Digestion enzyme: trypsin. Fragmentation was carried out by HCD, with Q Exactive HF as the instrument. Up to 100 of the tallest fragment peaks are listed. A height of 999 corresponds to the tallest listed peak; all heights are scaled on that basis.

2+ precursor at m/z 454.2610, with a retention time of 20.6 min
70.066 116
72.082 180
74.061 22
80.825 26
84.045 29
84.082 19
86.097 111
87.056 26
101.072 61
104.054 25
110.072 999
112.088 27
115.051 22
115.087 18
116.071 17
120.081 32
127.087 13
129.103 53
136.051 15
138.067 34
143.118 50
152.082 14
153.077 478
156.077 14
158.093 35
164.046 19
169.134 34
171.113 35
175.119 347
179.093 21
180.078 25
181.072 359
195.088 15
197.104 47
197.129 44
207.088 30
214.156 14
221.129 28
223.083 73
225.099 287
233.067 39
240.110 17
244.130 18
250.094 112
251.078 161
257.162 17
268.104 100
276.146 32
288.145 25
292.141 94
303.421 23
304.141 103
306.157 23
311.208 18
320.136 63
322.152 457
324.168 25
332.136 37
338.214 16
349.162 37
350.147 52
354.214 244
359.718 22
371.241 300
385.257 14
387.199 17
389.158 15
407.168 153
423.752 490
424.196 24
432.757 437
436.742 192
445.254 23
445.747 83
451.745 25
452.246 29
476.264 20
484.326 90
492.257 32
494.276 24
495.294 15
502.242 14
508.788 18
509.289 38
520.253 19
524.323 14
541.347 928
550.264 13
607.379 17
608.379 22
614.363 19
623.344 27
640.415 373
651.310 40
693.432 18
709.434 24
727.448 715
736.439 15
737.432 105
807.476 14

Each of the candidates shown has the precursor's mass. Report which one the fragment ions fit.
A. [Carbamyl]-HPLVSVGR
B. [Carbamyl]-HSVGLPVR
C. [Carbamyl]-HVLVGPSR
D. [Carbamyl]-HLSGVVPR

Select B ([Carbamyl]-HSVGLPVR). Matched b and y ion counts: 3 for A, 9 for B, 3 for C and 5 for D.

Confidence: fairly confident, 90%
Peaks accounted for: Imm-P at 70.07; Imm-V at 72.08; Imm-L/I at 86.10; Imm-H at 110.07; Imm-R-NH3 at 112.09; int(GL-CO) at 143.12; a1 at 153.08; y1-NH3 at 158.09; int(PV-CO) at 169.13; int(GL) at 171.11; y1 at 175.12; b1 at 181.07; int(PV) at 197.13; a2 at 240.11; int(SVG) at 244.13; b2-H2O at 250.09; y2-NH3 at 257.16; b2 at 268.10; b3-H2O at 349.16; y3-NH3 at 354.21; y3 at 371.24; b4 at 424.20; parent-H2O++ at 445.25; parent-NH3++ at 445.75; y4 at 484.33; y5-NH3 at 524.32; y5 at 541.35; y6 at 640.42; y7-H2O at 709.43; y7 at 727.45